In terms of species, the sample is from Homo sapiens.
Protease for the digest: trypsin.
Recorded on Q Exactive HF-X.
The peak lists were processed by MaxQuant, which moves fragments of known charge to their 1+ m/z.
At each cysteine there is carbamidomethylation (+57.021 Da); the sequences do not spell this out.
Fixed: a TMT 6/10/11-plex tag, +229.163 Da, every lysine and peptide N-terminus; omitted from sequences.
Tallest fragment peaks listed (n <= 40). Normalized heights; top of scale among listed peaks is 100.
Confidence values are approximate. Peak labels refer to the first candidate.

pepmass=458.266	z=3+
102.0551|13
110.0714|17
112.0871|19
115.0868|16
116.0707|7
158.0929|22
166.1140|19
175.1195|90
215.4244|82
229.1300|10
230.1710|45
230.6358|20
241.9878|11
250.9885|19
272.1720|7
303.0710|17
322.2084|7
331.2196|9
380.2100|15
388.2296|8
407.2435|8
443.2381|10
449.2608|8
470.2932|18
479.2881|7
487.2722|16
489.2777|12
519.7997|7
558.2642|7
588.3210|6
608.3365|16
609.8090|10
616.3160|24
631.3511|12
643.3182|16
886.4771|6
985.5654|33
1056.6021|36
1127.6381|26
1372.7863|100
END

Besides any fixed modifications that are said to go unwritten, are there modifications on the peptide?
Modifications to report: none.

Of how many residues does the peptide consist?
It has 12 residues.

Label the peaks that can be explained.
| m/z | ion |
|---|---|
| 175.1195 | y1 |
| 388.2296 | y4 |
| 489.2777 | y5 |
| 631.3511 | y7 |
| 886.4771 | y10 |
| 331.2196 | b1 |
| 407.2435 | b6++ |
| 985.5654 | b8 |
| 1056.6021 | b9 |
| 1127.6381 | b10 |
| 158.0929 | y1-NH3 |
| 229.1300 | y2-NH3 |
| 470.2932 | b2-NH3 |
| 519.7997 | b9-H2O++ |
| 1372.7863 | parent |
| 112.0871 | immonium R-NH3 |
| 230.1710 | tag ion |

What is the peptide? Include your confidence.
  TRPSAAATAAAR (prob. 99%)